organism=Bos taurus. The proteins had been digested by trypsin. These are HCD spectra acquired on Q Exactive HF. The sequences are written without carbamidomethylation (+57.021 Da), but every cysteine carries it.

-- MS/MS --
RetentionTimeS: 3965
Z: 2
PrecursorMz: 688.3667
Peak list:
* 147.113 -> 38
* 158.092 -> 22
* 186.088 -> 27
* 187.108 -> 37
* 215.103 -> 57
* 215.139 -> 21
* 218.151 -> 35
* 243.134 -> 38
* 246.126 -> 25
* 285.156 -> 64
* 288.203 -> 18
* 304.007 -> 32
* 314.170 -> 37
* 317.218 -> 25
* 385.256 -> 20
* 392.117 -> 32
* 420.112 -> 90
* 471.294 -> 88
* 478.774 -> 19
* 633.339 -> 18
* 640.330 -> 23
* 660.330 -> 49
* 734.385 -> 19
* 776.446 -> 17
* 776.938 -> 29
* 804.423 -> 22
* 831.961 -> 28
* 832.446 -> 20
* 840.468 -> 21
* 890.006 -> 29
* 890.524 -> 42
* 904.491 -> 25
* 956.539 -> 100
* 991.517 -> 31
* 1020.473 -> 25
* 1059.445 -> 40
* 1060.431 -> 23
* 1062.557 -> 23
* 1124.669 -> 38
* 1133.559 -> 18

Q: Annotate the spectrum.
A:
y1: 147.113
a2: 187.108
b2: 215.103
y2: 218.151
b3: 314.170
y3: 317.218
y7: 633.339
y8: 734.385
y10: 904.491
y11: 991.517
y12: 1062.557

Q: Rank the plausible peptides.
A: DVVASGLTGAMGVAK [99%]

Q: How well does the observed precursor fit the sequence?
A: By calculation the m/z is 688.3661, which means an error of +0.8 ppm.